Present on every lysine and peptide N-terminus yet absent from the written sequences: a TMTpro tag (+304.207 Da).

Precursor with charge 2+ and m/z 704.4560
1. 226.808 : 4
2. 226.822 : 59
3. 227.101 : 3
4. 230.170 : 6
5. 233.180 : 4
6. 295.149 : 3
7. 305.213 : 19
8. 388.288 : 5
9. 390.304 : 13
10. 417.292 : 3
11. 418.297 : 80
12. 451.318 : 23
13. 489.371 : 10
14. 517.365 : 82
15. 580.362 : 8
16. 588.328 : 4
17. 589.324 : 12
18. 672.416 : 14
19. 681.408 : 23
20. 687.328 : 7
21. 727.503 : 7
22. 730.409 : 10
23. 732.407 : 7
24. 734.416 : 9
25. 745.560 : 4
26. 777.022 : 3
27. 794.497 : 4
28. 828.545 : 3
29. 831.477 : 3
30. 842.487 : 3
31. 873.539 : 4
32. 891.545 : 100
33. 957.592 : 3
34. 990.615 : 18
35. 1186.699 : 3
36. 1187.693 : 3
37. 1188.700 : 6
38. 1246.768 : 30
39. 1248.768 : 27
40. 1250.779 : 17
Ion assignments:
451.32	y1 +K
580.36	y2 +E
681.41	y3 +T
794.50	y4 +L
891.55	y5 +P
990.62	y6 +V
418.30	b1 +L
517.37	b2 +V
727.50	b4 +PL
828.55	b5 +T
957.59	b6 +E
873.54	y5-H2O
390.30	a1
489.37	a2
305.21	whole tag
Proposed peptide: LVPLTEK
Confidence in the match: near certain, 99%
Mods: only the fixed ones
Error: -1.4 ppm
Intensity explained: 62%
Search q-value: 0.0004
Order not shown by the fragments: none

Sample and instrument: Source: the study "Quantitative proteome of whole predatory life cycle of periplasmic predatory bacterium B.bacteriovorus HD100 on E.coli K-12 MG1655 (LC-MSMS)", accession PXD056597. Sampled organism(s): Bdellovibrio bacteriovorus HD100. Recorded for this sample: strain: HD100 and K-12 MG1655; material: cell pellet; genotype: wild type; medium: Ca/HEPES buffer. Cleaved with trypsin. Mass spectrometer used: Orbitrap Fusion Lumos.